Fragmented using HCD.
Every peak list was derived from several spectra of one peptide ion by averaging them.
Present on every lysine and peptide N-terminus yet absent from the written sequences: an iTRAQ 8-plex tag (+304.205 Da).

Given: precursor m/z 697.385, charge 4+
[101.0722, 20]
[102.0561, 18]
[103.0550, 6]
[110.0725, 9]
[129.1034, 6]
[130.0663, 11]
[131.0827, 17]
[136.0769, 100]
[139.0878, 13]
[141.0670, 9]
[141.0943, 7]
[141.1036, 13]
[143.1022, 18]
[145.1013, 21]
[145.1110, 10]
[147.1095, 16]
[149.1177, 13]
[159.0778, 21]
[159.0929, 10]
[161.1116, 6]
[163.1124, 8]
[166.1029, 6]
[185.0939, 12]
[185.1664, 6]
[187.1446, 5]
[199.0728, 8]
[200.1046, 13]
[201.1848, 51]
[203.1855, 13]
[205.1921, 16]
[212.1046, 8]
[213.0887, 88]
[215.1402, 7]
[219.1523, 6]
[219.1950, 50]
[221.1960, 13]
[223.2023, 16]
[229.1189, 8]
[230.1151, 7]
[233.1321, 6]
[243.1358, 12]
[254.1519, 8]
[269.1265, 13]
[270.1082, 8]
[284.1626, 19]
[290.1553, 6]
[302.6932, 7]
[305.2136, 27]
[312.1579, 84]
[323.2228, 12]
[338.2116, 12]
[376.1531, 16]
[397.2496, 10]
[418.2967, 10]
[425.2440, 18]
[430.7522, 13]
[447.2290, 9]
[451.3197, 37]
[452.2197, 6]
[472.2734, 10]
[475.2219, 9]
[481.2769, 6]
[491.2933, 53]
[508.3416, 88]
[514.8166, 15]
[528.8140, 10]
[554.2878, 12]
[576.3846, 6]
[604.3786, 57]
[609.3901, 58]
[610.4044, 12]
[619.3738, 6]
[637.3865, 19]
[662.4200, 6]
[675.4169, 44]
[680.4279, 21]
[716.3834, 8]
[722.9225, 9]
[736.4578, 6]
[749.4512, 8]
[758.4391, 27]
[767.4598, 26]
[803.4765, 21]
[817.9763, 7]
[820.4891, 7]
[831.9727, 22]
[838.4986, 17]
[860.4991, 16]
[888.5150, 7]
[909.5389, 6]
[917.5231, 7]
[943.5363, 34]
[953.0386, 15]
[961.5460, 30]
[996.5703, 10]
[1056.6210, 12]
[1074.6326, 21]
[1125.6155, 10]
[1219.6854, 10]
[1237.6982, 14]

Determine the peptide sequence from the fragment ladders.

Precursor (4+) at m/z 697.385: neutral mass 2785.511 Da.

y ions in order from the C-terminus, measured from water plus a proton (19.018):
y1 451.3197: +432.3019 = K(+304.21)
y2 508.3416: +57.0219 = G
y3 609.3901: +101.0485 = T
y4 680.4279: +71.0378 = A
y5 767.4598: +87.0319 = S
y6 838.4986: +71.0388 = A
y7 909.5389: +71.0403 = A
y8 996.5703: +87.0314 = S
y9 1125.6155: +129.0452 = E
MH+ exceeds the last y ion by 1660.90, corresponding to a gap of unknown composition

The b ladder begins at 1.007 (a proton) and is read from the N-terminus:
b1 491.2933: +490.2860 = W with the terminal +304.21
b2 604.3786: +113.0853 = L/I
b3 675.4169: +71.0383 = A
b4 803.4765: +128.0596 = Q
b5 860.4991: +57.0226 = G
b6 961.5460: +101.0469 = T
b7 1074.6326: +113.0866 = L/I
b8 1237.6982: +163.0656 = Y

From b 1237.6982, y 1125.6155 and the neutral mass: 424.21 = a gap of unknown composition

So far the sequence reads WLAQGTLY<gap 424.21>ESAASATGK, with masses in place of the unread parts. Read L as L or I.

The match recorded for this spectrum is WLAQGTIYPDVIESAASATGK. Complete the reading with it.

The gap of 424.21 is PDVI, calculated 424.232.
The whole peptide comes to 2785.511 Da, against 2785.511 measured.

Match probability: 99%
Ions assigned:
- y(1), 451.3197
- y(2), 508.3416
- y(3), 609.3901
- y(4), 680.4279
- y(5), 767.4598
- y(6), 838.4986
- y(7), 909.5389
- y(8), 996.5703
- y(9), 1125.6155
- b(1), 491.2933
- b(2), 604.3786
- b(3), 675.4169
- b(4), 803.4765
- b(5), 860.4991
- b(6), 961.5460
- b(7), 1074.6326
- b(8), 1237.6982
- y(4)-H2O, 662.4200
- y(5)-H2O, 749.4512
- y(6)-H2O, 820.4891
- b(6)-H2O, 943.5363
- b(7)-H2O, 1056.6210
- b(8)-H2O, 1219.6854
- a(2), 576.3846
- internal-GT-CO, 131.0827
- internal-GT-H2O, 141.0670
- internal-GT, 159.0778
- internal-PD-CO, 185.0939
- internal-TI-CO, 187.1446
- internal-AQ, 200.1046
- internal-SAA-H2O, 212.1046
- internal-PD, 213.0887
- internal-TI, 215.1402
- internal-SAA, 230.1151
- internal-IE, 243.1358
- internal-PDV, 312.1579
- internal-YPD, 376.1531
- internal-PDVI, 425.2440
- internal-YPDV, 475.2219
- internal-PDVIE, 554.2878
- imm. Q, 101.0722
- imm. E, 102.0561
- imm. Y, 136.0769
- imm. W, 159.0929
- whole tag, 305.2136